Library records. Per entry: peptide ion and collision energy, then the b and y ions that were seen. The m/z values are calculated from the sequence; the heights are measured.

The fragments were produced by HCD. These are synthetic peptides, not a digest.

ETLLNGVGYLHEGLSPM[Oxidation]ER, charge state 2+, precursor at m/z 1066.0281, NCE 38
#1 175.119, 100 y1
#2 231.098, 93 b2
#3 304.162, 46 y2
#4 344.182, 69 b3
#5 548.250, 48 y4
#6 635.282, 50 y5
#7 805.387, 64 y7
#8 934.430, 40 y8
#9 1071.489, 19 y9
#10 1184.573, 14 y10
#11 1404.658, 17 y12
#12 1496.774, 26 b14

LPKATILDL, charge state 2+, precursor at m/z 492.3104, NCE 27
#1 132.102, 49 y1
#2 211.144, 7 b2
#3 247.129, 100 y2
#4 312.708, 4 b6++
#5 339.239, 4 b3
#6 360.213, 6 y3
#7 369.250, 3 b7++
#8 410.276, 7 b4
#9 426.763, 35 b8++
#10 435.768, 25 y8++
#11 511.324, 17 b5
#12 624.408, 77 b6
#13 737.492, 79 b7
#14 773.477, 12 y7
#15 852.519, 69 b8
#16 870.529, 40 y8

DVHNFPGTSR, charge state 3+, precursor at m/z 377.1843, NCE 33
#1 175.119, 25 y1
#2 233.606, 1 b4++
#3 259.140, 14 y5++
#4 262.151, 14 y2
#5 307.140, 1 b5++
#6 352.162, 54 b3
#7 363.199, 22 y3
#8 420.220, 100 y4
#9 466.204, 54 b4
#10 517.273, 40 y5
#11 613.273, 19 b5
#12 664.341, 2 y6
#13 778.384, 2 y7

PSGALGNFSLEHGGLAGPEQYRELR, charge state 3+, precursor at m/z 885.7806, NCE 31
#1 175.119, 10 y1
#2 185.092, 12 b2
#3 242.114, 19 b3
#4 288.203, 15 y2
#5 313.151, 48 b4
#6 426.235, 15 b5
#7 432.738, 3 y6++
#8 483.256, 5 b6
#9 574.296, 5 y9++
#10 597.299, 4 b7
#11 609.815, 4 y10++
#12 662.818, 2 b14++
#13 694.868, 2 y12++
#14 719.360, 2 b15++
#15 723.378, 16 y13++
#16 744.367, 9 b8
#17 783.389, 2 b17++
#18 791.908, 30 y14++
#19 856.429, 16 y15++
#20 912.971, 11 y16++
#21 956.487, 46 y17++
#22 1030.021, 29 y18++
#23 1073.526, 2 b11
#24 1087.043, 25 y19++
#25 1115.554, 100 y20++
#26 1172.096, 40 y21++
#27 1184.569, 4 b23++
#28 1207.614, 11 y22++
#29 1218.623, 3 y10
#30 1236.125, 27 y23++
#31 1279.641, 48 y24++

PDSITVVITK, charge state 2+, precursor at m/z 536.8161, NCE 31
#1 147.113, 19 y1
#2 213.087, 79 b2
#3 248.160, 44 y2
#4 300.119, 51 b3
#5 361.245, 31 y3
#6 413.203, 12 b4
#7 460.313, 26 y4
#8 514.251, 7 b5
#9 559.381, 18 y5
#10 613.319, 13 b6
#11 660.429, 89 y6
#12 712.388, 16 b7
#13 773.513, 23 y7
#14 825.472, 4 b8
#15 860.545, 100 y8
#16 975.572, 92 y9

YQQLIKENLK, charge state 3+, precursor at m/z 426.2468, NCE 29
#1 147.113, 51 y1
#2 260.197, 11 y2
#3 292.129, 31 b2
#4 316.192, 11 y5++
#5 372.734, 12 y6++
#6 374.240, 20 y3
#7 420.188, 16 b3
#8 429.276, 14 y7++
#9 493.306, 28 y8++
#10 503.282, 47 y4
#11 533.272, 11 b4
#12 557.335, 22 y9++
#13 631.377, 100 y5
#14 744.461, 47 y6
#15 857.545, 31 y7

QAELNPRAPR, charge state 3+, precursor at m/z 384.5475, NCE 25
#1 172.108, 4 y3++
#2 175.119, 3 y1
#3 200.103, 2 b2
#4 250.159, 1 y4++
#5 272.172, 2 y2
#6 298.685, 54 y5++
#7 329.146, 1 b3
#8 343.209, 5 y3
#9 355.706, 73 y6++
#10 412.248, 83 y7++
#11 476.770, 100 y8++
#12 489.262, 1 b9++
#13 512.288, 32 y9++
#14 596.363, 1 y5
#15 710.406, 1 y6

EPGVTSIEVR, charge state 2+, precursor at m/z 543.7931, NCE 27
#1 175.119, 7 y1
#2 227.103, 2 b2
#3 274.187, 12 y2
#4 284.124, 1 b3
#5 352.701, 3 y6++
#6 383.193, 1 b4
#7 402.235, 1 y7++
#8 403.230, 29 y3
#9 430.745, 1 y8++
#10 479.272, 9 y9++
#11 484.240, 1 b5
#12 516.314, 13 y4
#13 603.346, 55 y5
#14 704.394, 100 y6
#15 803.462, 2 y7
#16 813.399, 1 b8
#17 860.484, 13 y8

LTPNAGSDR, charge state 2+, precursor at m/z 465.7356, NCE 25
#1 175.119, 27 y1
#2 215.139, 53 b2
#3 358.670, 16 y7++
#4 409.194, 25 y8++
#5 716.332, 100 y7
#6 817.380, 72 y8

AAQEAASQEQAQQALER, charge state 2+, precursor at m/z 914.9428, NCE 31
#1 143.081, 12 b2
#2 175.119, 25 y1
#3 271.140, 25 b3
#4 304.162, 12 y2
#5 400.183, 28 b4
#6 417.246, 18 y3
#7 471.220, 11 b5
#8 488.283, 18 y4
#9 542.257, 9 b6
#10 616.341, 19 y5
#11 744.400, 19 y6
#12 815.437, 29 y7
#13 943.496, 44 y8
#14 1072.538, 45 y9
#15 1200.597, 31 y10
#16 1287.629, 100 y11
#17 1358.666, 56 y12
#18 1429.703, 36 y13
#19 1558.746, 10 y14

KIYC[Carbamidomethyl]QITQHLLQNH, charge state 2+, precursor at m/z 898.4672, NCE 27
#1 156.077, 60 y1
#2 242.186, 6 b2
#3 270.120, 68 y2
#4 398.178, 41 y3
#5 405.250, 15 b3
#6 511.262, 50 y4
#7 586.798, 14 b9++
#8 616.331, 5 y10++
#9 624.346, 26 y5
#10 643.340, 19 b10++
#11 693.339, 9 b5
#12 696.346, 11 y11++
#13 699.882, 17 b11++
#14 761.405, 39 y6
#15 763.911, 25 b12++
#16 777.878, 100 y12++
#17 806.423, 33 b6
#18 820.932, 74 b13++
#19 834.420, 31 y13++
#20 889.464, 78 y7
#21 907.471, 12 b7
#22 990.512, 51 y8
#23 1035.529, 22 b8
#24 1103.596, 19 y9
#25 1172.588, 17 b9
#26 1231.654, 8 y10
#27 1285.672, 29 b10
#28 1391.685, 8 y11
#29 1398.756, 22 b11
#30 1526.815, 8 b12